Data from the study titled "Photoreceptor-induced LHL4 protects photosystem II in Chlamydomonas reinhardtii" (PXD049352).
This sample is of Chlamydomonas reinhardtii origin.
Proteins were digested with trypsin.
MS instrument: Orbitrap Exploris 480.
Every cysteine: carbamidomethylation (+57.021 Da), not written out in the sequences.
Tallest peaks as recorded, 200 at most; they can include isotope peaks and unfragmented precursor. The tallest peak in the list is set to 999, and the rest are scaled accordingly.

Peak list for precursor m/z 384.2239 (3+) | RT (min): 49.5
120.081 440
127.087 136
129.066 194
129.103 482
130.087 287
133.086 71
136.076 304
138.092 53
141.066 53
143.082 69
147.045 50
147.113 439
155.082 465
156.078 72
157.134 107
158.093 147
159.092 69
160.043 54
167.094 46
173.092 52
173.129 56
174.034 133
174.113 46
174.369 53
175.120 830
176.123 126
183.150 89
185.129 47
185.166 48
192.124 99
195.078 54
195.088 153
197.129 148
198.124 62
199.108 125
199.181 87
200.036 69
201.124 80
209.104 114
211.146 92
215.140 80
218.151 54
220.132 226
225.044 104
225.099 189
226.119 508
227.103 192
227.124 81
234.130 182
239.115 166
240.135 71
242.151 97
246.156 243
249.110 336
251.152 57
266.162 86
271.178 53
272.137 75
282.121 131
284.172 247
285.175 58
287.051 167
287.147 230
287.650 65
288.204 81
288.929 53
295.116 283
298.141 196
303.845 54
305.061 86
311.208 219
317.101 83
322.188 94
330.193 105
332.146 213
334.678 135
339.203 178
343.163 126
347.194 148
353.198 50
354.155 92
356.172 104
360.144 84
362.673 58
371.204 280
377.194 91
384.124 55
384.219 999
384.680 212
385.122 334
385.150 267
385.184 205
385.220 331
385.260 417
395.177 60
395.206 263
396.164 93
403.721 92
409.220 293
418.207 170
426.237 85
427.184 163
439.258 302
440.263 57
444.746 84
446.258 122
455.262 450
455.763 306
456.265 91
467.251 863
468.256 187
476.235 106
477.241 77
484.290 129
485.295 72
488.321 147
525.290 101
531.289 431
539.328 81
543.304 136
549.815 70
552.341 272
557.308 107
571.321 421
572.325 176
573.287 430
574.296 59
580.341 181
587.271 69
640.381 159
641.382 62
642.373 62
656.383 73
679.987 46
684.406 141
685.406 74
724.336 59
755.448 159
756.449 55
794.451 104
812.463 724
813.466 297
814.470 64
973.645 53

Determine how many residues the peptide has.
Peptide length = 12 residues.

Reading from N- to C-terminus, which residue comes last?
The residue is lysine (K).

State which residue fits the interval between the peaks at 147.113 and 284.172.
Taking the difference yields 137.059, in agreement with histidine (H), residue mass 137.059.

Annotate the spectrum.
ion	m/z
y1	147.113
y2	284.172
y3	371.204
y4	484.290
y5	571.321
y6	684.406
y7	755.448
y8	812.463
y9++	455.262
y9+++	303.845
b2	129.066
b3	242.151
b4	339.203
b7	580.341
y1-H2O	129.103
y1-NH3	130.087
y2-H2O	266.162
y3-H2O	353.198
y8-H2O	794.451
y9-H2O++	446.258
a4	311.208
internal PGA	226.119
internal PGAIS	426.237
internal PGA isotope	227.124
y2 isotope	285.175
y9++ isotope	455.763
y9++ 2nd isotope	456.265
y4 isotope	485.295
y5 isotope	572.325
y6 isotope	685.406
y7 isotope	756.449
y8 isotope	813.466
y8 2nd isotope	814.470

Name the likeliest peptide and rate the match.
GALPGAISLSHK
Match probability: 0.99